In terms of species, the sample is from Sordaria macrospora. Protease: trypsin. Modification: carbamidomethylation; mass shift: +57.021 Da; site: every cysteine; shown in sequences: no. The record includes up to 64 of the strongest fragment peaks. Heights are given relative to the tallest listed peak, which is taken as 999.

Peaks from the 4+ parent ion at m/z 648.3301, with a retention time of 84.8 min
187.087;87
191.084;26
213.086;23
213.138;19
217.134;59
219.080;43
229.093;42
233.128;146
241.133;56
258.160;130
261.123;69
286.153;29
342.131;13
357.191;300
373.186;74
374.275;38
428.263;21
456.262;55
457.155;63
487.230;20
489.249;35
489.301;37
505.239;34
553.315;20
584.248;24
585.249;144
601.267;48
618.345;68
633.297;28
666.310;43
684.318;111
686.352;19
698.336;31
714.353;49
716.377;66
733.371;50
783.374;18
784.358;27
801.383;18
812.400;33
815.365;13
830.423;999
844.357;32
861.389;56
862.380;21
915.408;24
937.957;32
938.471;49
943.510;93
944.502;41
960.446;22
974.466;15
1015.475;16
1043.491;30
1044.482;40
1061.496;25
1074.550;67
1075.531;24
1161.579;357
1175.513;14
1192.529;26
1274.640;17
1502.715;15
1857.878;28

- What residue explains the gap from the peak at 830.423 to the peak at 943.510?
  The difference is 113.087, which corresponds to leucine or isoleucine (L/I), residue mass 113.084.

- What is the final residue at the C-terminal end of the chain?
  K, that is, lysine.

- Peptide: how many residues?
  It has 22 residues.

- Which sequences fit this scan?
  GLWVPYPFQNNISMLPDEDKVK
Probability: 0.99
Could also be: n/a

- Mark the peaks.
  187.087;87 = unassigned
191.084;26 = SM-CO internal
213.086;23 = PD internal
213.138;19 = unassigned
217.134;59 = unassigned
219.080;43 = SM internal
229.093;42 = NN internal
233.128;146 = PY-CO internal
241.133;56 = unassigned
258.160;130 = WV-CO internal
261.123;69 = PY internal
286.153;29 = WV internal
342.131;13 = PDE internal
357.191;300 = b(3)
373.186;74 = PFQ internal
374.275;38 = y(3)
428.263;21 = a(4)
456.262;55 = b(4)
457.155;63 = PDED internal
487.230;20 = PFQN internal
489.249;35 = unassigned
489.301;37 = y(4)
505.239;34 = unassigned
553.315;20 = b(5)
584.248;24 = unassigned
585.249;144 = PDEDK internal
601.267;48 = PFQNN internal
618.345;68 = y(5)
633.297;28 = unassigned
666.310;43 = unassigned
684.318;111 = PDEDKV internal
686.352;19 = unassigned
698.336;31 = unassigned
714.353;49 = PFQNNI internal
716.377;66 = b(6)
733.371;50 = y(6)
783.374;18 = unassigned
784.358;27 = unassigned
801.383;18 = unassigned
812.400;33 = unassigned
815.365;13 = unassigned
830.423;999 = y(7)
844.357;32 = unassigned
861.389;56 = unassigned
862.380;21 = unassigned
915.408;24 = unassigned
937.957;32 = y(16)^2+
938.471;49 = unassigned
943.510;93 = y(8)
944.502;41 = unassigned
960.446;22 = unassigned
974.466;15 = unassigned
1015.475;16 = unassigned
1043.491;30 = unassigned
1044.482;40 = unassigned
1061.496;25 = unassigned
1074.550;67 = y(9)
1075.531;24 = unassigned
1161.579;357 = y(10)
1175.513;14 = unassigned
1192.529;26 = unassigned
1274.640;17 = unassigned
1502.715;15 = unassigned
1857.878;28 = unassigned

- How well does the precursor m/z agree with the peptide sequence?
  m/z calculated: 648.3307. Resulting error: -0.9 ppm.

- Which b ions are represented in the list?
  b3, b4, b5 and b6.

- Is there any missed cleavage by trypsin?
  1 in total, after K20.